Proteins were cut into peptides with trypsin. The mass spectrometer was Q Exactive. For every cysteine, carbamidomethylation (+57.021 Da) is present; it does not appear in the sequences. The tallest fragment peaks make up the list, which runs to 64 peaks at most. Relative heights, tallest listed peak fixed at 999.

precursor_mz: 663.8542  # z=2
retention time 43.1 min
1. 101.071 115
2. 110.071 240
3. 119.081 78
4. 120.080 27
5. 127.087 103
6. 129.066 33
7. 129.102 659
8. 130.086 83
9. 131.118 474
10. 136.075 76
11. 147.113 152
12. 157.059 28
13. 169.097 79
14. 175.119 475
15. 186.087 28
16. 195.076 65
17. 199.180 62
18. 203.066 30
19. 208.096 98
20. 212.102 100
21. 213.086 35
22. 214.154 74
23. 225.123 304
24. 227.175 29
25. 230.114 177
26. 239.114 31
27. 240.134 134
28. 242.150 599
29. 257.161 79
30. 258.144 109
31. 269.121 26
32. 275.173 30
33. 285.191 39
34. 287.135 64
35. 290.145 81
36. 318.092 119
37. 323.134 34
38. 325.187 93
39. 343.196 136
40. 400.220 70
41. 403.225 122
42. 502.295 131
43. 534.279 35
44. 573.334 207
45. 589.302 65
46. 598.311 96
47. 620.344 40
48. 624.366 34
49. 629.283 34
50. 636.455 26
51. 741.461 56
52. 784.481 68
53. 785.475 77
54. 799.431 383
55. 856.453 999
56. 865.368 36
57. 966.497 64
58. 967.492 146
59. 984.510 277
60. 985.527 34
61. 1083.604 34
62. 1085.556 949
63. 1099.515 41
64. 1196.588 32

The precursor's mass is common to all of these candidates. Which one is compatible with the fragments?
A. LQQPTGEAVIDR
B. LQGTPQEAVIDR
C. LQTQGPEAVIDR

LQTQGPEAVIDR, listed as C. The b and y ions that match come to 7 for A, 8 for B and 12 for C.

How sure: 99%
Fragment assignments: 175.119 = y1, 290.145 = y2, 403.225 = y3, 502.295 = y4, 573.334 = y5, 799.431 = y7, 400.220 = y7^2, 856.453 = y8, 984.510 = y9, 1085.556 = y10, 242.150 = b2, 343.196 = b3, 966.497 = y9-H2O, 967.492 = y9-NH3, 534.279 = y10-H2O^2, 1196.588 = y11-NH3, 598.311 = y11-H2O^2, 225.123 = b2-NH3, 325.187 = b3-H2O, 214.154 = a2, 186.087 = int. QG, 212.102 = int. QT-H2O, 230.114 = int. QT, 287.135 = int. TQG, 101.071 = imm(Q)